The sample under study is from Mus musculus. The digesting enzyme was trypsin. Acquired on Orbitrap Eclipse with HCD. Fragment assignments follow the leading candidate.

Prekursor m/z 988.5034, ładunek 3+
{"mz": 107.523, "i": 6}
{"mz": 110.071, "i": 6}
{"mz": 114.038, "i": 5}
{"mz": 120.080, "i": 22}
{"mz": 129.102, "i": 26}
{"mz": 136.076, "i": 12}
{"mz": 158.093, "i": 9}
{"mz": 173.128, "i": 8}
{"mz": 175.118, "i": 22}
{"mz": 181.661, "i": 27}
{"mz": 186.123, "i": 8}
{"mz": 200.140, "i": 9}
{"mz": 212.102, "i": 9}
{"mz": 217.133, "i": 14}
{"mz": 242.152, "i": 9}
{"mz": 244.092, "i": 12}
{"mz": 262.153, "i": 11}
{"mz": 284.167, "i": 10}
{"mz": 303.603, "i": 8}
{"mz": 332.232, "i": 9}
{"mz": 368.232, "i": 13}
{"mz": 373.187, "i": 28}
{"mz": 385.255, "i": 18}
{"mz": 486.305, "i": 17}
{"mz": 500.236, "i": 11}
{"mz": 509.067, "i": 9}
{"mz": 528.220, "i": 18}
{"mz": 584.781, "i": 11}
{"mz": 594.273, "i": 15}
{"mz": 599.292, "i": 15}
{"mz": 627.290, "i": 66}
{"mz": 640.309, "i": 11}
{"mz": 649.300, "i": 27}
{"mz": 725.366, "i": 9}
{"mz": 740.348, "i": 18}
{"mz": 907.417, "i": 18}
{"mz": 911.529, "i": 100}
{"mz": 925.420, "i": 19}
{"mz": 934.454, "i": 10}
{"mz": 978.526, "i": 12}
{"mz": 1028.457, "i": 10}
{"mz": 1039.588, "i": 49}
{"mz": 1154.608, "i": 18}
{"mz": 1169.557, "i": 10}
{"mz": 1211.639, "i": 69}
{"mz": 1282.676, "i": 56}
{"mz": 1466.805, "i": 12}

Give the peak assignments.
175.12 (y1 +R) | 385.26 (y3 +PL) | 486.31 (y4 +T) | 911.53 (y8) | 1039.59 (y9 +Q) | 1154.61 (y10 +D) | 1211.64 (y11 +G) | 1282.68 (y12 +A) | 1466.81 (y14 +AL) | 528.22 (b5) | 627.29 (b6 +V) | 925.42 (b9 +PNS) | 1169.56 (b11 +PF) | 649.30 (b12^2 +Q) | 158.09 (y1-17) | 368.23 (y3-17) | 907.42 (b9-18) | 740.35 (b14-18^2) | 599.29 (a6) | 212.10 (internal-PN) | 242.15 (internal-LAG) | 244.09 (internal-DQ) | 373.19 (internal-PFQ) | 110.07 (immonium H) | 120.08 (immonium F)

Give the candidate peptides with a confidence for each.
#1 FGGEHVPNSPFQVTALAGDQPTVQTPLR [0.99]

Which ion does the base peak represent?
m/z 911.529: y8, the last 8 residues (PTVQTPLR), charge 1+.